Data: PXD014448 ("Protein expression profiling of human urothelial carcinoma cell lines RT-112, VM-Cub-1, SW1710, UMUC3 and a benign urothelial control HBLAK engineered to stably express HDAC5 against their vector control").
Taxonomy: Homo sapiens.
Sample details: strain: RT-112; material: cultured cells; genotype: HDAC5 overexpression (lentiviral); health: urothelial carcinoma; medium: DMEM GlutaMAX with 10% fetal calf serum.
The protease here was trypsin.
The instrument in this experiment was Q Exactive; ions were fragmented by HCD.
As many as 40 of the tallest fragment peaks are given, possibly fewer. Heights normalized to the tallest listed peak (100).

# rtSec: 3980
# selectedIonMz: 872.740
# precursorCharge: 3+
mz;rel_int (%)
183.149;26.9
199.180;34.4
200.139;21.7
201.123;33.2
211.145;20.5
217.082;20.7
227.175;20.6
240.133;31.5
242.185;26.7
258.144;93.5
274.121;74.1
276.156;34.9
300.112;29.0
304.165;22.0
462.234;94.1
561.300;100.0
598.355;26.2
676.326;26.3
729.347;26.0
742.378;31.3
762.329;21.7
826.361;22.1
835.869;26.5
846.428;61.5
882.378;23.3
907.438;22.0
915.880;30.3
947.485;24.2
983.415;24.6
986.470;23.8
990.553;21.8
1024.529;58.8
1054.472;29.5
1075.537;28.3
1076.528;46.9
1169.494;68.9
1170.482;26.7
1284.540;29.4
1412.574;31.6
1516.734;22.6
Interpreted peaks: 183.149: int(PL-CO); 199.180: int(II-CO); 211.145: int(PL); 227.175: int(II); 258.144: y2-H2O; 274.121: int(C(cam)I); 276.156: y2; 300.112: b2; 462.234: y3; 561.300: y4; 762.329: b13-NH3^2; 826.361: b14-H2O^2; 882.378: b7; 947.485: y7; 983.415: b8; 1054.472: b9; 1076.528: y8; 1169.494: b10; 1412.574: b12
Peptide call: C(pyrocam)RPLEENTADNEKEC(cam)IIVWEK (confidence 75%)